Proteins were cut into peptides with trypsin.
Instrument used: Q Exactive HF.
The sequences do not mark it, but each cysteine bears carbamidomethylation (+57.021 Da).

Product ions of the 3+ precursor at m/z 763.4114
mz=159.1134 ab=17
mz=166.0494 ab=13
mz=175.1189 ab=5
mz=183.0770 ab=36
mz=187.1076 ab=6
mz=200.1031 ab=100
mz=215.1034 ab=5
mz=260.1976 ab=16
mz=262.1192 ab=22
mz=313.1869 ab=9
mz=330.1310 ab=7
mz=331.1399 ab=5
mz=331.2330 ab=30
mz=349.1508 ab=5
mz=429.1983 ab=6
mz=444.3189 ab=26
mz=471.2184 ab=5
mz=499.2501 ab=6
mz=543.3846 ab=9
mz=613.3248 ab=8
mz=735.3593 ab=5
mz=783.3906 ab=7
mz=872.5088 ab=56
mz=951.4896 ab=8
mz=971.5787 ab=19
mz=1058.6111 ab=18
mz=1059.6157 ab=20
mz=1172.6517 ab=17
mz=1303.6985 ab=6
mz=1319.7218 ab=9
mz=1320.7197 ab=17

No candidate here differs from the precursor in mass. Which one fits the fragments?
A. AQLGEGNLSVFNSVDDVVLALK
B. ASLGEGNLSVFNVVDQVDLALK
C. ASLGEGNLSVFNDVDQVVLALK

AQLGEGNLSVFNSVDDVVLALK, labeled A. Matching b and y ions: 13 for A, 3 for B and 4 for C.

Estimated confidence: 99%
Identified fragments: 159.1134: internal SV-CO, 183.0770: b2-NH3, 187.1076: internal SV, 200.1031: b2, 215.1034: internal VD, 260.1976: y2, 262.1192: internal FN, 313.1869: b3, 330.1310: internal VDD, 331.1399: internal FNS-H2O, 331.2330: y3, 349.1508: internal FNS, 429.1983: internal VDDV, 444.3189: y4, 499.2501: b5, 543.3846: y5, 783.3906: b8, 872.5088: y8, 951.4896: b10-H2O, 971.5787: y9, 1058.6111: y10, 1059.6157: y10 M+1, 1172.6517: y11, 1319.7218: y12